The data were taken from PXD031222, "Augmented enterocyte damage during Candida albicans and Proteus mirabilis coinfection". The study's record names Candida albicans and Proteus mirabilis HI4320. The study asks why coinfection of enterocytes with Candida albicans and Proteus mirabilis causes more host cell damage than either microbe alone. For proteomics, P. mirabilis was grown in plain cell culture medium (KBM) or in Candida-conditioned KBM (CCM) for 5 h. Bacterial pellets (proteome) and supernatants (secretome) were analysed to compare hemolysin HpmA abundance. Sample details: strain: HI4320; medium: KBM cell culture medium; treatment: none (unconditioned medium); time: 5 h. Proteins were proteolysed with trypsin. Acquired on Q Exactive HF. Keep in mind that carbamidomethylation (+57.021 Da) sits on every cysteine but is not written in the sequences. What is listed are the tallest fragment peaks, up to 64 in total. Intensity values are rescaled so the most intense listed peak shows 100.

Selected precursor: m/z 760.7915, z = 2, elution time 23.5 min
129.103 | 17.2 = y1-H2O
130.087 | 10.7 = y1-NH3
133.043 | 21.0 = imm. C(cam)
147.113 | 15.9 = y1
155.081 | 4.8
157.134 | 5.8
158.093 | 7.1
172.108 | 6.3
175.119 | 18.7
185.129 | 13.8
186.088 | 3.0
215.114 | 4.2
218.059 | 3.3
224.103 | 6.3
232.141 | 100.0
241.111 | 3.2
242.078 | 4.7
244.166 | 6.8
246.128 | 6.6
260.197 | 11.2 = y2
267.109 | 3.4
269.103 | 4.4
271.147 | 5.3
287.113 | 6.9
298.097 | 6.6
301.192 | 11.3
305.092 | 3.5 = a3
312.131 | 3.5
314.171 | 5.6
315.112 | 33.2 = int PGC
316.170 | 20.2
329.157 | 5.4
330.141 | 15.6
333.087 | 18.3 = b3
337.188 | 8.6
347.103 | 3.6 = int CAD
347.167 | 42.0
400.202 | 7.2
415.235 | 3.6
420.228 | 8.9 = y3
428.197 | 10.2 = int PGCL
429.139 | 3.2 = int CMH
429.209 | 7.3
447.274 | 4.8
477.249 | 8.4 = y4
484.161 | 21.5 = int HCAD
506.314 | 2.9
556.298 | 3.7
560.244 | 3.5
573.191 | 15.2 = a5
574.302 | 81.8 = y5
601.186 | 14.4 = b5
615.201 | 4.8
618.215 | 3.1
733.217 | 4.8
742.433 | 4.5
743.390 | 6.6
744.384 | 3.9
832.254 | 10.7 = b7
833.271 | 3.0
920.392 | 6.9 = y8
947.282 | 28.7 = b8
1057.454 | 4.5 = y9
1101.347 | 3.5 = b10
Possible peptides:
* DGCMHCADPGCLK (0.99)
Chemical formula: C58H93N19O21S4
Calculated mass: 1519.5676 Da
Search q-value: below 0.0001
From protein: Formate dehydrogenase iron-sulfur subunit (fdoH, B4F0S3)
Protein's organism: Proteus mirabilis
Neutral mass: 1519.568 Da
Residues the ladder does not order: D1-C3, C6-A7